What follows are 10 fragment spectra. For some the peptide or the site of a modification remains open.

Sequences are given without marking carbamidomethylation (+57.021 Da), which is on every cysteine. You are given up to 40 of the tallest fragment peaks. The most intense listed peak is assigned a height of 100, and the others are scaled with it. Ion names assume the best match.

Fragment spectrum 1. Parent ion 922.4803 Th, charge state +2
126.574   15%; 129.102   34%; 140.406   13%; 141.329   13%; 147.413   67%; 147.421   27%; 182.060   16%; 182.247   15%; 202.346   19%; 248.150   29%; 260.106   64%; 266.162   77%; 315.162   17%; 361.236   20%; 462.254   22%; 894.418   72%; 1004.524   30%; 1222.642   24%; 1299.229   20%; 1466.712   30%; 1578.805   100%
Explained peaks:
m/z 462.254: y4+
m/z 1004.524: y9+
m/z 1222.642: y11+ +FA
m/z 1578.805: y14+ +IEN
m/z 266.162: b2+ +HK
m/z 129.102: y1-H2O+
m/z 248.150: b2-H2O+
m/z 361.236: b3-H2O+
Assignment: HKIENFALDNTVDSLK
Confidence: high, 90%
Monoisotopic mass: 1842.9476 Da; Backbone bonds with an ion: 4 of 15; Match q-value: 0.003; Protein match: Ubiquitin-like protein 7 (LOC113503372, A0A7E5WJV0); Stretches of unproven order: H1-K2, I3-N5, F6-A7, L8-V12, D13-K16

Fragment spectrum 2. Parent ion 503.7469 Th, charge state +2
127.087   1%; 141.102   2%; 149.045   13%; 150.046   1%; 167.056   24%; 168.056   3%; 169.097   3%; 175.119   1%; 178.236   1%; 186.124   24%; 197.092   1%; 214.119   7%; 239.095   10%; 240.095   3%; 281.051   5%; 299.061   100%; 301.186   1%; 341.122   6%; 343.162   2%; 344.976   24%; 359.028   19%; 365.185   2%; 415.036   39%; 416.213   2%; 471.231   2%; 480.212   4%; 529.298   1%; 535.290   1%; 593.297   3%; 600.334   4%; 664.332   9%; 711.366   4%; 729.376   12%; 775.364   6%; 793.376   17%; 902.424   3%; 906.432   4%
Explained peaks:
m/z 365.185: y3+ +M(ox)AK
m/z 480.212: y4+ +D
m/z 593.297: y5+ +I
m/z 664.332: y6+ +A
m/z 793.376: y7+ +E
m/z 214.119: b2+ +NV
m/z 343.162: b3+ +E
m/z 301.186: y3-CH4SO+
m/z 416.213: y4-CH4SO+
m/z 529.298: y5-CH4SO+
m/z 600.334: y6-CH4SO+
m/z 729.376: y7-CH4SO+
m/z 775.364: y7-H2O+
m/z 197.092: b2-NH3+
m/z 186.124: a2+
Assignment: NVEAIDM(ox)AK
Confidence: very high, 99%
Monoisotopic mass: 1005.4801 Da; Backbone bonds with an ion: 5 of 8; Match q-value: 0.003; Stretches of unproven order: N1-V2, M7-K9

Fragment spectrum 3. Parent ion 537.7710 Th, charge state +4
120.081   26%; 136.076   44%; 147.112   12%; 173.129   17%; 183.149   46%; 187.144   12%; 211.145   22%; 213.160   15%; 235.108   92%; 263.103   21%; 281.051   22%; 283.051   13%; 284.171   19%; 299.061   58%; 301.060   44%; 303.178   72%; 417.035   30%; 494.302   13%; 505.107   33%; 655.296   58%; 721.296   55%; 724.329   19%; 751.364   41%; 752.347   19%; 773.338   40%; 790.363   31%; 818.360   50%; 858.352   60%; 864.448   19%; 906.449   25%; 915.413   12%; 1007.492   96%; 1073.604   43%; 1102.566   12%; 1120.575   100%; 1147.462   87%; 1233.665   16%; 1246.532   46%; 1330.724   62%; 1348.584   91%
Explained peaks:
m/z 147.112: y1+ +K
m/z 284.171: y2+ +H
m/z 906.449: y7+
m/z 1007.492: y8+ +T
m/z 1120.575: y9+ +L
m/z 1233.665: y10+ +I
m/z 1330.724: y11+ +P
m/z 655.296: b6+
m/z 818.360: b7+ +Y
m/z 915.413: b8+ +P
m/z 1102.566: y9-H2O+
m/z 790.363: a7+
m/z 120.081: Imm-F
m/z 136.076: Imm-Y
Assignment: GGQHFQYPILTEDQHIHK
Confidence: high, 90%
Monoisotopic mass: 2147.0548 Da; Backbone bonds with an ion: 8 of 17; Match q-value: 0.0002; Stretches of unproven order: G1-Q6, E12-I16

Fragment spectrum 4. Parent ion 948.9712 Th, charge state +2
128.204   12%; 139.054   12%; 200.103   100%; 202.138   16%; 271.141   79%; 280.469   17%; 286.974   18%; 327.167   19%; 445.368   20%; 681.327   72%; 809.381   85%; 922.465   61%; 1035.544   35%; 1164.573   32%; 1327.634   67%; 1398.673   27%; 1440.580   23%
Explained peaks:
m/z 681.327: y6+
m/z 809.381: y8+ +GA
m/z 922.465: y9+ +L
m/z 1035.544: y10+ +L
m/z 1164.573: y11+ +E
m/z 1327.634: y12+ +Y
m/z 1398.673: y13+ +A
m/z 200.103: b2+ +AQ
m/z 271.141: b3+ +A
Assignment: AQAVEAYELLGASFANDK
Confidence: very high, 99%
Monoisotopic mass: 1895.9265 Da; Backbone bonds with an ion: 9 of 17; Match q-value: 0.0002; Protein match: Protein fem-1 homolog B (LOC113502837, A0A7E5WI50); Stretches of unproven order: A1-Q2, V4-E5, G11-A12, S13-K18

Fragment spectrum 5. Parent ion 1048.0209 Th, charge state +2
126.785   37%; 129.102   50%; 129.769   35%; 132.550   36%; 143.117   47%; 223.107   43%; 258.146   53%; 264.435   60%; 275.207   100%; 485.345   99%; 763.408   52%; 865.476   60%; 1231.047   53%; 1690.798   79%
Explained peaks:
m/z 275.207: y2+ +KK
m/z 485.345: y4+ +PL
m/z 1690.798: y15+
m/z 258.146: b3+ +GIS
m/z 129.102: y1-H2O+
m/z 143.117: a2+
Assignment: GISFGNDDFSIDNLDPLKK
Confidence: low, 60%

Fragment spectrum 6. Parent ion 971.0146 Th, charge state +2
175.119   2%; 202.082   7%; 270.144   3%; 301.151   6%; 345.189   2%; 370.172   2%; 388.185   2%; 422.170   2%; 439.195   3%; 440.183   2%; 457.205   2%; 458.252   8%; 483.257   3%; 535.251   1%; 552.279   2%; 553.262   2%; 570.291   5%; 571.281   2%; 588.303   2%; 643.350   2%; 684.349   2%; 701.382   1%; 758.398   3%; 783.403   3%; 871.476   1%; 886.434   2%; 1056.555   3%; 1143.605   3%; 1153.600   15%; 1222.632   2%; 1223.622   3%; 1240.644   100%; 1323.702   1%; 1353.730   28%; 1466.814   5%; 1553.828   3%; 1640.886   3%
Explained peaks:
m/z 175.119: y1+ +R
m/z 458.252: y3+ +PW
m/z 758.398: y6+ +SNV
m/z 871.476: y7+ +L
m/z 1056.555: y9+ +GQ
m/z 1143.605: y10+ +S
m/z 1240.644: y11+ +P
m/z 1353.730: y12+ +L
m/z 1466.814: y13+ +I
m/z 1553.828: y14+ +S
m/z 1640.886: y15+ +S
m/z 202.082: b2+ +SN
m/z 301.151: b3+ +V
m/z 388.185: b4+ +S
m/z 588.303: b6+ +SI
m/z 701.382: b7+ +L
m/z 1222.632: y11-H2O+
m/z 1223.622: y11-NH3+
m/z 370.172: b4-H2O+
m/z 457.205: b5-H2O+
m/z 570.291: b6-H2O+
m/z 571.281: b6-NH3+
m/z 684.349: b7-NH3+
m/z 483.257: int PSGQL
Assignment: SNVSSILPSGQLSNVPWR
Confidence: very high, 99%
Monoisotopic mass: 1940.0116 Da; Backbone bonds with an ion: 12 of 17; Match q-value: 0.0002; Protein match: AP-3 complex subunit mu-1 (LOC113492599, A0A7E5VC98); Stretches of unproven order: S1-N2, G10-Q11, S13-V15, P16-W17

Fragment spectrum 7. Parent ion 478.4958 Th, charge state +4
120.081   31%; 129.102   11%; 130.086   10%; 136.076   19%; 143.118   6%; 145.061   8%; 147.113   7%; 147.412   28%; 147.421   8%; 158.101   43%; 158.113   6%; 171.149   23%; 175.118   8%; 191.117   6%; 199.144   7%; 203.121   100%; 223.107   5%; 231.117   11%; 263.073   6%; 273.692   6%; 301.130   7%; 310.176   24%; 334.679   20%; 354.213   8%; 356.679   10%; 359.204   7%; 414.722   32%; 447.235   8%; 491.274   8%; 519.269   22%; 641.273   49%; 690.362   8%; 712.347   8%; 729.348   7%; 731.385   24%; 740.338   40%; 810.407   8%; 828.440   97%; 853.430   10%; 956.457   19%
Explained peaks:
m/z 147.113: y1+ +K
m/z 310.176: y2+ +Y
m/z 447.235: y3+ +H
m/z 731.385: y6+ +GNL
m/z 828.440: y7+ +P
m/z 414.722: y7++
m/z 231.117: b2+ +MV
m/z 129.102: y1-H2O+
m/z 130.086: y1-NH3+
m/z 203.121: a2+
m/z 171.149: int VV-CO
m/z 199.144: int VV
m/z 301.130: int HY
m/z 519.269: int PGNLH
m/z 136.076: Imm-Y
Assignment: MVVAM(ox)EHGVIPGNLHYK
Confidence: high, 85%
Monoisotopic mass: 1909.9543 Da; Backbone bonds with an ion: 6 of 16; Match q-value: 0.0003; Protein match: Fatty acid synthase (LOC113498344, A0A7E5W0P0); Stretches of unproven order: M1-V2, V3-I10, G12-L14

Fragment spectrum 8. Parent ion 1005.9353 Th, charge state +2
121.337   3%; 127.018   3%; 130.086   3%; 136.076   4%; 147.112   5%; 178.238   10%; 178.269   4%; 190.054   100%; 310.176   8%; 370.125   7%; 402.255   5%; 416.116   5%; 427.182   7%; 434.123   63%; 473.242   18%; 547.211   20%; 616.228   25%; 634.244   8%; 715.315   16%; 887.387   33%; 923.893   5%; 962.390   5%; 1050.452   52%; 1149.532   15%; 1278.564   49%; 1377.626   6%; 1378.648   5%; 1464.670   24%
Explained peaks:
m/z 147.112: y1+ +K
m/z 310.176: y2+ +Y
m/z 473.242: y3+ +Y
m/z 887.387: y8+
m/z 1050.452: y9+ +Y
m/z 1149.532: y10+ +V
m/z 1278.564: y11+ +E
m/z 1377.626: y12+ +V
m/z 1464.670: y13+ +S
m/z 190.054: b1+ +(ac)-M(ox)
m/z 434.123: b3+ +ED
m/z 547.211: b4+ +L
m/z 634.244: b5+ +S
m/z 130.086: y1-NH3+
m/z 370.125: b3-CH4SO+
m/z 416.116: b3-H2O+
m/z 616.228: b5-H2O+
m/z 136.076: Imm-Y
Assignment: (ac)-M(ox)EDLSVEVYGDNGAYYK
Confidence: very high, 99%
Monoisotopic mass: 2009.8564 Da; Backbone bonds with an ion: 11 of 16; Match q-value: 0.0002; Stretches of unproven order: E2-D3, G10-A14

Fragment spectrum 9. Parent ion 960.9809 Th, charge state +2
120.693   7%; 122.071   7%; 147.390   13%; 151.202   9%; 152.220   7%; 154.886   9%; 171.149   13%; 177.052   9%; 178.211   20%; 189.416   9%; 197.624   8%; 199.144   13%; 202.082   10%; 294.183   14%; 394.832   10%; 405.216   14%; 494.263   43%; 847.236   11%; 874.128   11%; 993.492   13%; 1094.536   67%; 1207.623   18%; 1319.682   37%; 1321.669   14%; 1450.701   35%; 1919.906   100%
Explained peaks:
m/z 294.183: y2+ +FK
m/z 494.263: y4+ +AE
m/z 993.492: y8+
m/z 1094.536: y9+ +T
m/z 1207.623: y10+ +L
m/z 1450.701: y12+ +DQ
m/z 199.144: b2+ +VV
m/z 405.216: y3-H2O+
m/z 171.149: a2+
m/z 202.082: int NS
Assignment: VVNSADQLTEEQIAEFK
Confidence: high, 90%
Monoisotopic mass: 1919.9476 Da; Backbone bonds with an ion: 7 of 16; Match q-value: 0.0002; Protein match: Calmodulin isoform X1 (LOC113505800, A0A7E5WVW2); Stretches of unproven order: N3-A5, D6-Q7, E10-I13, A14-E15, F16-K17

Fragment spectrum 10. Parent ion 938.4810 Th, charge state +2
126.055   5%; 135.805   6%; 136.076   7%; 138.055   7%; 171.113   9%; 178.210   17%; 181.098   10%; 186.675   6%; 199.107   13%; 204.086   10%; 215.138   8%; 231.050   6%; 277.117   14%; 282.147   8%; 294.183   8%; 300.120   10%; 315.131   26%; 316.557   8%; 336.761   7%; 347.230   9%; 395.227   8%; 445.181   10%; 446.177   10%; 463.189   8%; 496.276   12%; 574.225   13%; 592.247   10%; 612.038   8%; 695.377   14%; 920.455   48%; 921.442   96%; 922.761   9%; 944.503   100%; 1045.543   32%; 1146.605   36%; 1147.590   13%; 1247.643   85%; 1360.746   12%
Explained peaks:
m/z 944.503: y9+
m/z 1045.543: y10+ +T
m/z 1146.605: y11+ +T
m/z 1247.643: y12+ +T
m/z 1360.746: y13+ +L
m/z 300.120: b3-H2O+
Assignment: DTTPTLTTTPATNTEIAK
Confidence: high, 90%
Monoisotopic mass: 1874.9473 Da; Backbone bonds with an ion: 5 of 17; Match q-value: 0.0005; Protein match: Tubulin glycylase 3C (LOC113508846, A0A7E5X3L3); Stretches of unproven order: D1-T5, P10-K18

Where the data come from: The study's record names Spodoptera frugiperda and Trichoplusia ni. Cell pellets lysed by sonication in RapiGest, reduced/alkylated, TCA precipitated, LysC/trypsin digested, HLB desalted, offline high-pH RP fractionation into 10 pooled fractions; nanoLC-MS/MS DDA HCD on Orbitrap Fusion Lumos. For digestion, trypsin was used. Fragments with a clear isotope pattern were recalculated as singly charged ions.